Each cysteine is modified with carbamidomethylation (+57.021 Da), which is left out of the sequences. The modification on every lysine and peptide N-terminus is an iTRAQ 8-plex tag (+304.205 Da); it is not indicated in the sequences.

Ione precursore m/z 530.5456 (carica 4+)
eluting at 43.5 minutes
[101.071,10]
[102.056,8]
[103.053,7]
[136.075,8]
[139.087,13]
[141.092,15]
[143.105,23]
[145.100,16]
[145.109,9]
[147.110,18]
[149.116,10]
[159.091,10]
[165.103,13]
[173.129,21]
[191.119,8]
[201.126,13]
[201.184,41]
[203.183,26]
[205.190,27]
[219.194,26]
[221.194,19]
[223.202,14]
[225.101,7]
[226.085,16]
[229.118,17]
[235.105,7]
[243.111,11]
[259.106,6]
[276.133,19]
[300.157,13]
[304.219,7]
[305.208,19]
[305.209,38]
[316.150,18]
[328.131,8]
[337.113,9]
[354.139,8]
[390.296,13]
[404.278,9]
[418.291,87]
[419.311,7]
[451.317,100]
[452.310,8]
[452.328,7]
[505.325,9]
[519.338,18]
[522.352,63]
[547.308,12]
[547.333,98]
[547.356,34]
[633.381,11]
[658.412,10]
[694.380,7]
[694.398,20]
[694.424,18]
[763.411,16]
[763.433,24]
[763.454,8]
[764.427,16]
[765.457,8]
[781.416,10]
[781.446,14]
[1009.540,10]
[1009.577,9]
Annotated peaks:
101.071  Imm-Q
305.209  intact tag
390.296  a1
418.291  b1
451.317  y1
505.325  y2-NH3
519.338  a2
522.352  y2
547.333  b2
633.381  y3-NH3
694.398  b3
763.433  b4-H2O
781.446  b4
1009.540  b6
Top hit: LEFSLDAFQNQAK, 0.99
Molecular formula: C82[13C]14H151N23[15N]2O28
Calculated monoisotopic mass: 2118.1571 Da
Precursor error: -1.8 ppm
Share of listed intensity explained: 43%
Bonds covered: 7 of 12
Protein match: Collagen alpha-4(VI) chain-like (COL6A3, A0ABI7ZRI3)
Precursor neutral mass: 2118.153 Da
Order not shown by the fragments: L5-D6, A7-Q11

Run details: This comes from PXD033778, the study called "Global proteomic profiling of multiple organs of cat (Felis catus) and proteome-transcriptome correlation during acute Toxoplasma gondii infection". The sample material stems from Felis catus. The digestion used trypsin. Measurements were performed with TripleTOF 5600 as the instrument.